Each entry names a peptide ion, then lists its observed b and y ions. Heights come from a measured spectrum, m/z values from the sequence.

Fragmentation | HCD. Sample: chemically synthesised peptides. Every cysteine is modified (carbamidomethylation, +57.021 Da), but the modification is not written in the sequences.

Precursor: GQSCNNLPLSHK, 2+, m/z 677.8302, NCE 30
147.113	179	y1
186.087	305	b2
273.119	84	b3
284.172	116	y2
371.204	210	y3
433.150	11	b4
484.288	42	y4
541.774	74	y9++
581.341	999	y5
585.290	242	y10++
694.425	168	y6
774.320	74	b7
808.468	158	y7
922.510	210	y8
984.457	21	b9
1082.541	147	y9
1169.573	379	y10

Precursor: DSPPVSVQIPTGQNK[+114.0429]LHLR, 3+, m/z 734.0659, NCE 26
175.119	59	y1
288.203	59	y2
397.172	59	b4
425.262	118	y3
538.346	59	y4
639.357	529	y10++
695.899	118	y11++
759.929	118	y12++
809.463	176	y13++
852.979	411	y14++
894.527	59	y6
902.513	176	y15++
951.039	999	y16++
999.566	352	y17++
1277.707	411	y10

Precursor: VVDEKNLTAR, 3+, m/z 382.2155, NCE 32
175.119	360	y1
199.144	60	b2
246.156	100	y2
347.204	390	y3
351.716	230	y6++
416.238	110	y7++
460.288	440	y4
473.751	160	y8++
523.285	60	y9++
574.331	999	y5
702.426	290	y6
831.468	90	y7
946.495	100	y8

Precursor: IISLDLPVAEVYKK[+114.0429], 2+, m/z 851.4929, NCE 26
227.175	160	b2
261.156	70	y1
314.207	110	b3
389.251	110	y2
427.292	20	b4
524.295	210	y8++
542.318	350	b5
552.314	120	y3
580.837	30	y9++
651.382	70	y4
655.403	140	b6
694.893	20	y11++
738.409	140	y12++
752.455	10	b7
780.425	60	y5
794.951	50	y13++
851.462	779	y6
922.561	10	b9
950.531	40	y7
1047.583	999	y8
1051.603	20	b10
1150.672	10	b11
1160.667	120	y9
1275.694	150	y10
1388.778	40	y11
1475.810	150	y12

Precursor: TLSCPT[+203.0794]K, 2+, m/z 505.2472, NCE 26
147.113	70	y1
215.139	919	b2
302.171	40	b3
462.202	50	b4
548.293	70	y3
795.355	999	y5

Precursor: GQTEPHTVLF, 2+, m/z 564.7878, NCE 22
166.086	999	y1
186.087	619	b2
279.170	440	y2
287.135	170	b3
378.239	40	y3
416.178	110	b4
472.248	80	y8++
482.248	290	b9++
616.345	70	y5
713.398	509	y6
842.441	220	y7
850.405	450	b8
943.488	829	y8
963.489	769	b9

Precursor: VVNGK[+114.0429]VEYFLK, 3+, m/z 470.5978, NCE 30
147.113	400	y1
199.144	460	b2
204.136	10	y3++
260.197	340	y2
306.677	30	b5++
313.187	60	b3
370.208	30	b4
407.265	270	y3
520.792	160	y7++
549.303	350	y8++
570.329	470	y4
606.325	180	y9++
612.346	80	b5
655.859	80	y10++
699.371	749	y5
798.440	999	y6
1040.578	90	y7
1097.599	170	y8

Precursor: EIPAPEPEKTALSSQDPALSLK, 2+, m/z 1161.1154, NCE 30
147.113	62	y1
243.134	125	b2
260.197	62	y2
340.187	94	b3
347.229	250	y3
460.313	125	y4
628.403	999	y6
743.430	62	y7
842.959	312	y16++
956.007	562	y18++
958.520	62	y9
991.509	62	b9
1040.052	999	y20++
1045.552	156	y10
1096.594	62	y21++
1158.636	62	y11
1229.674	94	y12
1330.721	94	y13
1458.816	31	y14
1684.912	125	y16
1693.828	94	b16
1911.007	31	y18

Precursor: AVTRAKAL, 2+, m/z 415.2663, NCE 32
132.102	340	y1
171.113	230	b2
203.139	250	y2
272.160	20	b3
314.200	70	b6++
330.214	30	y6++
331.234	20	y3
349.719	460	b7++
379.748	120	y7++
402.271	20	y4
428.262	120	b4
499.299	60	b5
558.372	60	y5
627.394	659	b6
659.420	999	y6
698.431	210	b7
758.488	160	y7

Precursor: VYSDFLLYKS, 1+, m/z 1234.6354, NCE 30
234.145	440	y2
263.139	370	b2
350.171	100	b3
397.208	390	y3
465.198	450	b4
510.292	470	y4
612.266	629	b5
623.376	280	y5
725.350	999	b6
770.445	160	y6
838.435	390	b7
885.472	110	y7
1001.498	100	b8

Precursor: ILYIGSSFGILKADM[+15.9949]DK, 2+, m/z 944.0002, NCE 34
147.113	120	y1
227.175	999	b2
262.140	70	y2
390.239	599	b3
409.175	120	y3
524.202	100	y4
595.239	220	y5
620.816	50	y11++
692.842	170	y13++
723.334	180	y6
749.385	130	y14++
830.916	220	y15++
836.418	220	y7
887.458	50	y16++
949.502	50	y8
1006.524	250	y9
1153.592	150	y10
1240.624	160	y11
1327.656	130	y12
1384.678	500	y13
1497.762	130	y14
1660.825	70	y15